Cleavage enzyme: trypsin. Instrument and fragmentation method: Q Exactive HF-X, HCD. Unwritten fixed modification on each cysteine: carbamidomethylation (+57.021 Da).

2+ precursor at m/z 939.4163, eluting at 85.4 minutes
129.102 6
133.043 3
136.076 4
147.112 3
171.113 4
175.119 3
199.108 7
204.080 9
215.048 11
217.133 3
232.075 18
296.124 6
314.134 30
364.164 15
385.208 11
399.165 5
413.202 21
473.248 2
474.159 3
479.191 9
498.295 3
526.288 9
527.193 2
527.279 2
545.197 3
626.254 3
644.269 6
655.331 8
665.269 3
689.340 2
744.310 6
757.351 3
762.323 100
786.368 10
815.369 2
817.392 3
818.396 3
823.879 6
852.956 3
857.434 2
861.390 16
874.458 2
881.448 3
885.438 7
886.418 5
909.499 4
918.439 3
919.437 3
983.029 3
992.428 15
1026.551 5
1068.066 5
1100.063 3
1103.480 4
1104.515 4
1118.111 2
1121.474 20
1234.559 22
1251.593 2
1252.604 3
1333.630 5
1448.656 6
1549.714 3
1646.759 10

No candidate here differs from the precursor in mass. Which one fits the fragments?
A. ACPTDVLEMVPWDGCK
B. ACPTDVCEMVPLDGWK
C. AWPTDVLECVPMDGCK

Choice A (ACPTDVLEMVPWDGCK). Tally of matched b and y ions: 18 for A, 11 for B and 4 for C.

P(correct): 99%
What each peak is:
- 147.112: y1
- 364.164: y3
- 479.191: y4
- 665.269: y5
- 762.323: y6
- 861.390: y7
- 992.428: y8
- 1121.474: y9
- 1234.559: y10
- 1333.630: y11
- 1448.656: y12
- 1549.714: y13
- 1646.759: y14
- 823.879: y14^2
- 232.075: b2
- 545.197: b5
- 644.269: b6
- 757.351: b7
- 129.102: y1-H2O
- 744.310: y6-H2O
- 815.369: y14-NH3^2
- 527.193: b5-H2O
- 626.254: b6-H2O
- 204.080: a2
- 171.113: PT-CO internal
- 199.108: PT internal
- 296.124: PTD-H2O internal
- 314.134: PTD internal
- 399.165: PWD internal
- 413.202: PTDV internal
- 526.288: PTDVL internal
- 655.331: PTDVLE internal
- 133.043: imm. C(cam)